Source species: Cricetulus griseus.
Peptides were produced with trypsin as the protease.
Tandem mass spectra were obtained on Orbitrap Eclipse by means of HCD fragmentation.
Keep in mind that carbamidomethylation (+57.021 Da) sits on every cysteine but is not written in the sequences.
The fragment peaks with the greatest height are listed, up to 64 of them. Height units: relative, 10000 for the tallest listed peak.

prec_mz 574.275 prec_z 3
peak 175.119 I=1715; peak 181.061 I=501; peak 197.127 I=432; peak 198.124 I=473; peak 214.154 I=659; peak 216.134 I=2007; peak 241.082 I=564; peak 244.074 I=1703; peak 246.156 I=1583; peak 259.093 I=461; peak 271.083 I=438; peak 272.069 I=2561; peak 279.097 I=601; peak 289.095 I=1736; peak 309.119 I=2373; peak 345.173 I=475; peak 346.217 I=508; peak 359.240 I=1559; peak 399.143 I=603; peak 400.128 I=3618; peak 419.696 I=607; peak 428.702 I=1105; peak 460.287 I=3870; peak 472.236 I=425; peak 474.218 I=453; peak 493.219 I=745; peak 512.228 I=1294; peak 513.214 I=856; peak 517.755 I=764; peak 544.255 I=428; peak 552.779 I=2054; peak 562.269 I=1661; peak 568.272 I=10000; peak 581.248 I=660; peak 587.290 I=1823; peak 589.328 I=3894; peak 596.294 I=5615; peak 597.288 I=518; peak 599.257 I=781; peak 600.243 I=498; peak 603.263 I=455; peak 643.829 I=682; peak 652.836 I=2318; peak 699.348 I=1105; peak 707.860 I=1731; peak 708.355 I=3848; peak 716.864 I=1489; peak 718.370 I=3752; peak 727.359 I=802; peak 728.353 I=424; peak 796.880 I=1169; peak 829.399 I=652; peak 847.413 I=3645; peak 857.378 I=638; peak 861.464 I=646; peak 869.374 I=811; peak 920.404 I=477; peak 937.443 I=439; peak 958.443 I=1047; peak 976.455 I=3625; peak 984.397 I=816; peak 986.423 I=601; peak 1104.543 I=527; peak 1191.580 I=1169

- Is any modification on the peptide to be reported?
  Modifications to report: none.

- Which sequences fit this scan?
  QCQISKEEEETLAR (almost certain, 99%)

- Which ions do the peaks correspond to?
  175.119 is y1; 198.124 is int(SK-H2O); 216.134 is int(SK); 241.082 is int(EE-H2O); 246.156 is y2; 259.093 is int(EE); 271.083 is b2-H2O; 272.069 is b2-NH3; 289.095 is b2; 359.240 is y3; 399.143 is b3-H2O; 400.128 is b3-NH3; 428.702 is b7-H2O++; 460.287 is y4; 474.218 is int(SKEE); 493.219 is b8-H2O++; 512.228 is b4-H2O; 513.214 is b4-NH3; 552.779 is y9++; 568.272 is parent-H2O+++; 587.290 is y10-H2O++; 589.328 is y5; 596.294 is y10++; 599.257 is b5-H2O; 600.243 is b5-NH3; 643.829 is y11-H2O++; 652.836 is y11++; 707.860 is y12-H2O++; 708.355 is y12-NH3++; 716.864 is y12++; 718.370 is y6; 727.359 is b6-H2O; 796.880 is y13++; 829.399 is y7-H2O; 847.413 is y7; 857.378 is b7-NH3; 958.443 is y8-H2O; 976.455 is y8; 986.423 is b8-NH3; 1104.543 is y9; 1191.580 is y10

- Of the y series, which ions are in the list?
  y1, y2, y3, y4, y5, y6, y7, y8, y9, y10, y11, y12 and y13.

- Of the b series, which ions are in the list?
  b2.

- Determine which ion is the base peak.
  The annotation at m/z 568.272 is parent-H2O+++, which stands for the whole peptide after loss of water.